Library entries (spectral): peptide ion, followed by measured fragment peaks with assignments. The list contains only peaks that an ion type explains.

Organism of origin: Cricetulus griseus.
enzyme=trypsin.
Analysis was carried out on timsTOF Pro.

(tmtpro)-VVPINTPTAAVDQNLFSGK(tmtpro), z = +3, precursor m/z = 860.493
120.080|9 imm. F
305.214|14 cleaved tag
325.186|8 internal PIN
341.180|14 internal PTAA
376.287|5 a1
404.283|14 b1
503.348|67 b2
508.338|22 y2
595.369|60 y3
713.486|42 b4
742.437|80 y4
827.530|34 b5
855.522|24 y5
910.554|12 b6-H2O
928.575|100 b6
969.561|20 y6
1080.600|7 y7-NH3
1097.628|6 y7
1179.693|28 b9-H2O
1212.654|16 y8
1250.743|7 b10-H2O
1268.762|14 b10
1349.803|4 b11-H2O
1367.802|5 b11
1610.920|7 b13
1724.927|6 b14
1838.036|13 b15
P(correct): 0.99